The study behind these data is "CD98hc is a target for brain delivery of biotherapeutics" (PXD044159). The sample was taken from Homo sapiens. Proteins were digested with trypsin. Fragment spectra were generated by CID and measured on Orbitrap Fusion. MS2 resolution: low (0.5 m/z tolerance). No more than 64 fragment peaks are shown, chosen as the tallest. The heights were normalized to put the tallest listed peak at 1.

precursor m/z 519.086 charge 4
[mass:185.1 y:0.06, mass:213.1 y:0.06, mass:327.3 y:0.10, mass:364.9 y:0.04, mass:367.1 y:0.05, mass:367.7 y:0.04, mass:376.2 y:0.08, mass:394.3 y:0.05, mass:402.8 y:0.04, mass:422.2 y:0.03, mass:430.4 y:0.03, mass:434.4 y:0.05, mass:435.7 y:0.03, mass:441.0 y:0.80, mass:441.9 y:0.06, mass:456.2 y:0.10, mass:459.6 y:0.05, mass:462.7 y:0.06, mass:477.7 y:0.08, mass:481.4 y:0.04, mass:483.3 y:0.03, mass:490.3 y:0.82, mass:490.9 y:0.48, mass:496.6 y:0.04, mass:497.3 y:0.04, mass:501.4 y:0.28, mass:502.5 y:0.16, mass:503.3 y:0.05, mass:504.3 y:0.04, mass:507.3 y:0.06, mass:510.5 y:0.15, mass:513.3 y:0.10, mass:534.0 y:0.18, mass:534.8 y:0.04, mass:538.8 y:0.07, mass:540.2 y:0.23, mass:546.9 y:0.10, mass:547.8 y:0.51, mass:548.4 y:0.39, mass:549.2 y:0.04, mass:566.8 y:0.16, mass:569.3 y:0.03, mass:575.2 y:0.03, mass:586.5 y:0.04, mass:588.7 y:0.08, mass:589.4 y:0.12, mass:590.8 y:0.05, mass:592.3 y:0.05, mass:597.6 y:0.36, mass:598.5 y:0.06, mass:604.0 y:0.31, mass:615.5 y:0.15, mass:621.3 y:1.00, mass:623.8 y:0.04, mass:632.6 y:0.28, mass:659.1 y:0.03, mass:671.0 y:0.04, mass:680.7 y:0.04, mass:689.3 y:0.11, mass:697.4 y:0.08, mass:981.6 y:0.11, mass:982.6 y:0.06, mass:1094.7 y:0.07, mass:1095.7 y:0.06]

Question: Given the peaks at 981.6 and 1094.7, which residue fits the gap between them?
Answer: The residue matching the gap of 113.1 is leucine or isoleucine (L/I), residue mass 113.1.

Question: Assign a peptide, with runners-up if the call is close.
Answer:
#1 VISGVLQLGNIVFK(tmt)K(tmt) [99%]

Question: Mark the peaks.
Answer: {"y1+ +K(tmt)": 376.2, "y3++ +FK(tmt)": 441.0, "y4++ +V": 490.3, "y5++ +I": 546.9, "y6++ +N": 604.0, "y7++ +G": 632.6, "y8++ +L": 689.3, "y10+++ +LQ": 540.2, "y13+++ +SGV": 621.3, "b2+ +VI": 213.1, "b5+ +SGV": 456.2, "b6+ +L": 569.3, "b7+ +Q": 697.4, "b9++ +LG": 434.4, "b10+ +N": 981.6, "b11+ +I": 1094.7, "b11++": 547.8, "b12++ +V": 597.6, "b13++ +F": 671.0, "b12-H2O++": 588.7, "a2+": 185.1, "b10+ iso1": 982.6, "b11+ iso1": 1095.7}

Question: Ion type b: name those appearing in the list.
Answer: b2, b5, b6, b7, b9, b10, b11, b12 and b13.

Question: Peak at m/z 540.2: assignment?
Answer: The ion observed at m/z 540.2 is y10+++. It represents the last 10 residues (LQLGNIVFKK), charge 3+.

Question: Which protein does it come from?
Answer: Myosin-9 (MYH9, P35579), residues 342 to 356.